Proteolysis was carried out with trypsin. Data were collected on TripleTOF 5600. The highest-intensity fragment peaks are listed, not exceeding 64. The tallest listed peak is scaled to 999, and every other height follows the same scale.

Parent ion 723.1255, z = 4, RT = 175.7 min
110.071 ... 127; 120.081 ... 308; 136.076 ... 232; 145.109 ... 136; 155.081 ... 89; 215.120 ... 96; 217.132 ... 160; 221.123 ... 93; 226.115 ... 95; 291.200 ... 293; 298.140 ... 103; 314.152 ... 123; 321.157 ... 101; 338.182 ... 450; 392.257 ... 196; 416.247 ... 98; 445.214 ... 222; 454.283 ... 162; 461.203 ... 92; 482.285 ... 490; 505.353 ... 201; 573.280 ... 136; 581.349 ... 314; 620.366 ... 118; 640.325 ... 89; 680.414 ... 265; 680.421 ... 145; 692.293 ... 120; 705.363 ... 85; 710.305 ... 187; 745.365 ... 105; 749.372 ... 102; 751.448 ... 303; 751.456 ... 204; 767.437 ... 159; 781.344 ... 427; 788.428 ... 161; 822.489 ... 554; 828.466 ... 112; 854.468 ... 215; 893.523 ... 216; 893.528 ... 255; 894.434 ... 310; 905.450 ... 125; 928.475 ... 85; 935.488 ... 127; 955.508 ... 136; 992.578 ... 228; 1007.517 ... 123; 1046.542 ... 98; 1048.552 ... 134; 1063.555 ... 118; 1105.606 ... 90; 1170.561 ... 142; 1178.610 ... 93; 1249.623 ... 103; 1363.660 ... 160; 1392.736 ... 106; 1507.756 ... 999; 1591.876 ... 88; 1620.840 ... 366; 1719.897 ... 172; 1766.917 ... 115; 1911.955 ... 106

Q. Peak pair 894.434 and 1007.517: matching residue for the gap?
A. Spacing 113.083 -> leucine or isoleucine (L/I), residue mass 113.084.

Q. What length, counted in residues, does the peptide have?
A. 22 residues in total.

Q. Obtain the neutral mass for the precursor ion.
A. 2888.473 Da. Working: subtract the proton mass 1.00728 from the m/z, then multiply by 4.

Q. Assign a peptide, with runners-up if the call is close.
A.
* (+144.10)-NADQFGK(+144.10)ETLDLVYLLAEQDYR (0.99)

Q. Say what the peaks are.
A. 120.081 = imm. F, 136.076 = imm. Y, 145.109 = whole tag, 321.157 = y2-NH3, 338.182 = y2, 445.214 = b3, 573.280 = b4, 640.325 = b9^2, 692.293 = y5-H2O, 710.305 = y5, 745.365 = b11-H2O^2, 749.372 = y12^2, 781.344 = y6, 894.434 = y7, 1007.517 = y8, 1048.552 = y16-NH3^2, 1170.561 = y9, 1178.610 = b8, 1392.736 = b10, 1507.756 = b11, 1620.840 = b12, 1719.897 = b13

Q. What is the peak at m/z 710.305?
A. The annotation at m/z 710.305 is y5, which stands for the last 5 residues (EQDYR), charge 1+.